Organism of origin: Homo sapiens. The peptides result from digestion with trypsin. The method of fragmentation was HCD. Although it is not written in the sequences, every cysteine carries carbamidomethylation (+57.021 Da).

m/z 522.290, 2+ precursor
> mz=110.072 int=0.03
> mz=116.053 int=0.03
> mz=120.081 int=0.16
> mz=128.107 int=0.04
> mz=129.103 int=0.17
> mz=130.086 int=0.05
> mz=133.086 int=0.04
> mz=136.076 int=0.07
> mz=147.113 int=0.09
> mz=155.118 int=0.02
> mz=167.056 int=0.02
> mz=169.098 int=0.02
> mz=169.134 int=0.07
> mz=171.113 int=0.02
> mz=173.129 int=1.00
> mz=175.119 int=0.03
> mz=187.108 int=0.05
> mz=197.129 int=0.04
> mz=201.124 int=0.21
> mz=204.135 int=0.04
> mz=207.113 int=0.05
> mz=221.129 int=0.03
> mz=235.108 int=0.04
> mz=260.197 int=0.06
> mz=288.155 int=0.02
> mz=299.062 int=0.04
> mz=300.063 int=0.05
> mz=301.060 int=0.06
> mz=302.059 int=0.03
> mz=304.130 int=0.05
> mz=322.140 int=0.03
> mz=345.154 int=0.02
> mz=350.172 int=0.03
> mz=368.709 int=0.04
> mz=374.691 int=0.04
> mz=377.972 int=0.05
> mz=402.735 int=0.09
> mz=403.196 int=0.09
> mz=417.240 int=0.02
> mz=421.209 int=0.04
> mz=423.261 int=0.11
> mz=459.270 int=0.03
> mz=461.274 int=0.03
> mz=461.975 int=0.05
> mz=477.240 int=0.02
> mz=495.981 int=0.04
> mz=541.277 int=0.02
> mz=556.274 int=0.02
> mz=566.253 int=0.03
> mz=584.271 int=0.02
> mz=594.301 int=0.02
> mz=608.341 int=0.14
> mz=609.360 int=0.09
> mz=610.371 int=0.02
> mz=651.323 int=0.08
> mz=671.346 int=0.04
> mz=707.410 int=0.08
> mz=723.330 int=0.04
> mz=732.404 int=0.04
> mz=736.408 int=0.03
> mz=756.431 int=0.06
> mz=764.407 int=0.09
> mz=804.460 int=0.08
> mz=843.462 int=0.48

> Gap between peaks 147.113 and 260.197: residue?
Delta = 113.084; match: leucine or isoleucine (L/I) (residue mass 113.084).

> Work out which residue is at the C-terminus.
Lysine (K)

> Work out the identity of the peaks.
y1 at 147.113; y2 at 260.197; y3 at 423.261; y5 at 609.360; y6 at 756.431; y7 at 843.462; b2 at 201.124; b3 at 288.155; y1-H2O at 129.103; y1-NH3 at 130.086; a2 at 173.129; internal-VS-H2O at 169.098; internal-VS at 187.108; internal-SF-CO at 207.113; internal-SF at 235.108; internal-SFS-H2O at 304.130; internal-SFS at 322.140; internal-SVY at 350.172; internal-VSFS at 421.209; imm. F at 120.081; imm. Y at 136.076

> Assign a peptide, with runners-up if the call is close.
{"TVSFSVYLK": "firm"}